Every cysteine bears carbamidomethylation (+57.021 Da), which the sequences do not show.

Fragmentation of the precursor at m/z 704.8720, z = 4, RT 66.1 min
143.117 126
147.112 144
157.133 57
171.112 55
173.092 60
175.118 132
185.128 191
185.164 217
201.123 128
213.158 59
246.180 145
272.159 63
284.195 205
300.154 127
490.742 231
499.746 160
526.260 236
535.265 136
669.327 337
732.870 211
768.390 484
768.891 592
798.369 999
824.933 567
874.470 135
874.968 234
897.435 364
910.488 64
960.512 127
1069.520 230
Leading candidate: SVRPNDEVTAVLAVQ(deam)TELKECMVVK (confidence 0.80); something unlisted (confidence 0.20)
Matched peaks:
143.117 126 int AV-CO
147.112 144 y1+
157.133 57 int LA-CO
171.112 55 int AV
173.092 60 int TA
175.118 132 ?
185.128 191 int LA
185.164 217 int VL-CO
201.123 128 int VT
213.158 59 int VL
246.180 145 y2+
272.159 63 int VTA
284.195 205 int AVL
300.154 127 int AVQ(deam)
490.742 231 b9-H2O++
499.746 160 b9++
526.260 236 b10-H2O++
535.265 136 b10++
669.327 337 b6+
732.870 211 y12++
768.390 484 y13++
768.891 592 y13++ M+1
798.369 999 b7+
824.933 567 y14++
874.470 135 y15++
874.968 234 y15++ M+1
897.435 364 b8+
910.488 64 ?
960.512 127 y17++
1069.520 230 b10+

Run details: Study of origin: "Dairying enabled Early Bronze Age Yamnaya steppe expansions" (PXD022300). Sample species: Homo sapiens. The sample: material: dental calculus (ancient). The digestion used trypsin. The spectra were recorded on Q Exactive HF.